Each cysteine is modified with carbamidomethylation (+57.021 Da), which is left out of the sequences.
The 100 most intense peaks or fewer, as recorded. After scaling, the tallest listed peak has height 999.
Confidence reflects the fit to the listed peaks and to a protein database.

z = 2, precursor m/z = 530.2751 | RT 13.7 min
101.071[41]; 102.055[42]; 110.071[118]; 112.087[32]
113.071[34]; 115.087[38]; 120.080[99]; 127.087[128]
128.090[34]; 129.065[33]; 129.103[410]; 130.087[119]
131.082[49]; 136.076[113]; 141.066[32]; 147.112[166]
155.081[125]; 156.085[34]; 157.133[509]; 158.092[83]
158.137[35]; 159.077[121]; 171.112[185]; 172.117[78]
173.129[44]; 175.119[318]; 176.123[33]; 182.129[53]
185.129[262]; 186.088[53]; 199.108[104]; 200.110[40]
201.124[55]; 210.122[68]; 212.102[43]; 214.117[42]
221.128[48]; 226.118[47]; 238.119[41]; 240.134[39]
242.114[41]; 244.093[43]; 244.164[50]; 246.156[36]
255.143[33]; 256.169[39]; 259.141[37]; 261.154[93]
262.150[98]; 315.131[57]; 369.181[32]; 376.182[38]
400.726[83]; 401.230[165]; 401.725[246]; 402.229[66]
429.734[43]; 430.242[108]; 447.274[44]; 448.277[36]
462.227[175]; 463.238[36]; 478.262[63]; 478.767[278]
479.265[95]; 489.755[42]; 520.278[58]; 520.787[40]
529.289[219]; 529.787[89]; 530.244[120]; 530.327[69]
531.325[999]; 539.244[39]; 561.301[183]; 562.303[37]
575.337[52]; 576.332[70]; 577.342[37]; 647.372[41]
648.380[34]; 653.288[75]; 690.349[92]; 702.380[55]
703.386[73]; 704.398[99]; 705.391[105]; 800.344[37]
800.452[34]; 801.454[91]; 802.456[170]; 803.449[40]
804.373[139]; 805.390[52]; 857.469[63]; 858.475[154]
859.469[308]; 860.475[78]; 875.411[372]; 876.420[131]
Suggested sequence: AIANEVAESR, probability 99%
Modifications: none | Molecular formula: C43H74N14O17 | Calculated mass: 1058.5356 Da | Precursor mass error: +0.0 ppm | Intensity explained: 26% | Cleavages seen: 7 of 9 | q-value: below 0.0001 | Measured neutral mass: 1058.536 Da | Stretches of unproven order: A1-I2, A7-E8
What each peak is: 175.119 [y1]; 262.150 [y2]; 462.227 [y4]; 561.301 [y5]; 690.349 [y6]; 804.373 [y7]; 875.411 [y8]; 185.129 [b2]; 256.169 [b3]; 158.092 [y1-NH3]; 157.133 [a2]; 315.131 [int. ANE]; 102.055 [Imm-E]; 112.087 [Imm-R-NH3]; 158.137 [a2 13C]; 176.123 [y1 13C]; 562.303 [y5 13C]; 876.420 [y8 13C]

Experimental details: Taxonomy: Arabidopsis thaliana. Sample conditions: strain: Col-0; material: seedling nuclei; time: 15-day-old seedlings; medium: MS medium with 1% sucrose; extract: nuclear protein extract. Digestion of the proteins employed trypsin. Instrument used: Q Exactive Plus.